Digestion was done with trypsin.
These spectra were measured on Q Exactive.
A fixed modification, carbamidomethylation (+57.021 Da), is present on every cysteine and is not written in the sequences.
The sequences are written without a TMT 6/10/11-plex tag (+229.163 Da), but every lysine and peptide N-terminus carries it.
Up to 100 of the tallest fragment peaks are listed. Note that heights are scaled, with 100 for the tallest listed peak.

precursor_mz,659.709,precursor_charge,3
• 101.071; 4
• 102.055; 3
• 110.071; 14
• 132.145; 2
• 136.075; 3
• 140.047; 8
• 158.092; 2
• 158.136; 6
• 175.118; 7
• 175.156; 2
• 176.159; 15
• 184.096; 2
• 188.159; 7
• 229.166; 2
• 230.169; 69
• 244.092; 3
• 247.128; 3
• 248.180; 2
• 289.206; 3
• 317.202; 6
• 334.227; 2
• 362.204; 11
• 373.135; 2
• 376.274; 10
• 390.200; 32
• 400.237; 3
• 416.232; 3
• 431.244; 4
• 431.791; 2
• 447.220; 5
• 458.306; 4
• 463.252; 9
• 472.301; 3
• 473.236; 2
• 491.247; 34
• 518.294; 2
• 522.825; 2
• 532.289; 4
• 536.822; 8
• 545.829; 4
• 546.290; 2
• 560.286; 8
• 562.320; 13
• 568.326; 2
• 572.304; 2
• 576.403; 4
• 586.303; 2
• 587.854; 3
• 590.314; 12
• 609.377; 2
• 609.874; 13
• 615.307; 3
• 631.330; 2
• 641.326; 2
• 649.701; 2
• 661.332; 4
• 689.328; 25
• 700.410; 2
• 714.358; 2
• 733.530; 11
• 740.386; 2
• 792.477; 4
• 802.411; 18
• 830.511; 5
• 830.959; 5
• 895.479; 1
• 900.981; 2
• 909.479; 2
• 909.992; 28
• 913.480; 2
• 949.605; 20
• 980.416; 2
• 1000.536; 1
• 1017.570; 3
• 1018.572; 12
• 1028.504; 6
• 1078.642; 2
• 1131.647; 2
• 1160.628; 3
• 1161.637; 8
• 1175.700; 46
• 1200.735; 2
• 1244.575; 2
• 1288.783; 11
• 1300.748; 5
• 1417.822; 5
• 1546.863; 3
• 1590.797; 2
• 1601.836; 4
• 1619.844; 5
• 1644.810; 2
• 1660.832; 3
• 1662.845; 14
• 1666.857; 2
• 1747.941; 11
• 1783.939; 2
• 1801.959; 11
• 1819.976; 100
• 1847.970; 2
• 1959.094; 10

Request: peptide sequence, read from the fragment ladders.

Precursor: m/z 659.709; charge: 3+; neutral mass: 1976.105 Da.

Reading from the C-terminal end, the y series starts at water plus a proton (19.018):
y1 376.274: +357.256 = K(+229.16)
y2 733.530: +357.256 = K(+229.16)
y4 949.605: +216.075 = a gap (could be D + T, or E + S, in either order)
y5 1078.642: +129.037 = E
y6 1175.700: +97.058 = P
y7 1288.783: +113.083 = L/I
y8 1417.822: +129.039 = E
y9 1546.863: +129.041 = E
Last y -> MH+ (whole peptide): 430.25 = a gap (could be N + S, after taking off the terminal +229.16, in either order)

The b ions, taken from the N-terminus, build up from a proton (1.007):
b1 317.202: +316.195 = S with the terminal +229.16
b2 431.244: +114.042 = N
b3 560.286: +129.042 = E
b4 689.328: +129.042 = E
b5 802.411: +113.083 = L/I
b7 1028.504: +226.093 = a gap (could be E + P, in either order)
b9 1244.575: +216.071 = a gap (could be D + T, or E + S, in either order)
b10 1601.836: +357.261 = K(+229.16)
What remains between the final b ion and the whole peptide (MH+, less water)? 357.27 = K(+229.16)

Result: SNEELPE(216.071 Da)KK, incomplete where a mass is shown. Mass does not tell L from I, so L stands for either.

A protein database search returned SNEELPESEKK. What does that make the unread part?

216.071 = SE (calculated 216.075)
Total: 1976.103 Da calculated, 1976.105 Da from the precursor.

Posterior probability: 99%
Fragment matches: 102.055 (imm(E)), 230.169 (intact tag), 289.206 (a1+), 317.202 (b1+), 373.135 (internal-NEE), 376.274 (y1+), 431.244 (b2+), 431.791 (y3++), 532.289 (a3+), 560.286 (b3+), 661.332 (a4+), 689.328 (b4+), 700.410 (y8-H2O++), 733.530 (y2+), 802.411 (b5+), 830.959 (y10++), 949.605 (y4+), 1028.504 (b7+), 1078.642 (y5+), 1175.700 (y6+), 1244.575 (b9+), 1288.783 (y7+), 1417.822 (y8+), 1546.863 (y9+), 1601.836 (b10+)